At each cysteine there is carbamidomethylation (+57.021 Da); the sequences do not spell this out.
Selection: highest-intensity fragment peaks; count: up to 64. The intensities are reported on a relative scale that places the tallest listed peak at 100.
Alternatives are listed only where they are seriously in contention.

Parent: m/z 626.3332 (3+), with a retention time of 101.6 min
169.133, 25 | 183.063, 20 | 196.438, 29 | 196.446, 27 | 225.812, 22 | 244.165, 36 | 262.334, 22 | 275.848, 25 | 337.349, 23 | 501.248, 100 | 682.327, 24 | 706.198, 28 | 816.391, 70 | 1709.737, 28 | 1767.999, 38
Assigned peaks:
m/z 244.165: y2 +PK
m/z 501.248: y4 +PC
m/z 816.391: y7 +SEV
Likeliest peptide: QPPVLEAINVSEVPCPK
Certainty: 60%
Other candidates: n/a
Measured neutral mass: 1875.978 Da

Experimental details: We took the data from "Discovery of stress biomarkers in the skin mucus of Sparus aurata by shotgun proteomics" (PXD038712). organism=Sparus aurata. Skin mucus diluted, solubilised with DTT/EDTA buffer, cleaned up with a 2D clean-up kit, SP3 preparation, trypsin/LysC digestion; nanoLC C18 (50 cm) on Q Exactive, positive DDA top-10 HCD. The sample: material: skin mucus; treatment: hypoxia. Peptides were generated by digestion with trypsin. The mass spectrometer used for acquisition was Q Exactive.